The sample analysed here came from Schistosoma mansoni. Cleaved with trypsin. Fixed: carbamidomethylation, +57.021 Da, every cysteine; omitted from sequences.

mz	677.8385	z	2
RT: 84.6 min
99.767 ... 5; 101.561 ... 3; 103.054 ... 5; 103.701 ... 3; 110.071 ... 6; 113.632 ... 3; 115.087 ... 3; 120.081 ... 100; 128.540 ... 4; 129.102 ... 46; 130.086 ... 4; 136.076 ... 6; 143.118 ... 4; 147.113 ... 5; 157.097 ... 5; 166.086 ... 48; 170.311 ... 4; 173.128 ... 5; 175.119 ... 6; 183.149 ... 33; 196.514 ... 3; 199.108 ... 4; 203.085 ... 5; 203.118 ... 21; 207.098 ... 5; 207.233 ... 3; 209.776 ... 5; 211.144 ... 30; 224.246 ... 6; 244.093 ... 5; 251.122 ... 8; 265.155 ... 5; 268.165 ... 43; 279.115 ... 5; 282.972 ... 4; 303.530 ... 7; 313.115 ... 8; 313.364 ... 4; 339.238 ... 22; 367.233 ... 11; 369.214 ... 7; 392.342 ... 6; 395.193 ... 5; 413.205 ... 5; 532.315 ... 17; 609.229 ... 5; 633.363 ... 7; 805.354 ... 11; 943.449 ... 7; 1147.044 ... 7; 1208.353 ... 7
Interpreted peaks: 120.081 = imm F, 166.086 = y1, 251.122 = a2, 265.155 = y2, 268.165 = int PLG, 279.115 = b2, 367.233 = int PLGV, 369.214 = int TPLG, 532.315 = y5, 609.229 = b5, 633.363 = y6, 805.354 = b7-H2O
Assignment: FMDQSLTPLGVF 0.99
Modifications: none
Formula: C63H95N13O18S
Error: -1.1 ppm
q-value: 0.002
Source protein: Actin-related protein 2/3 complex subunit 3 (G4VSI1)
Residues: 170-181
Observed mass: 1353.662 Da
Order taken from the database: F1-M2, D3-S5, P8-G10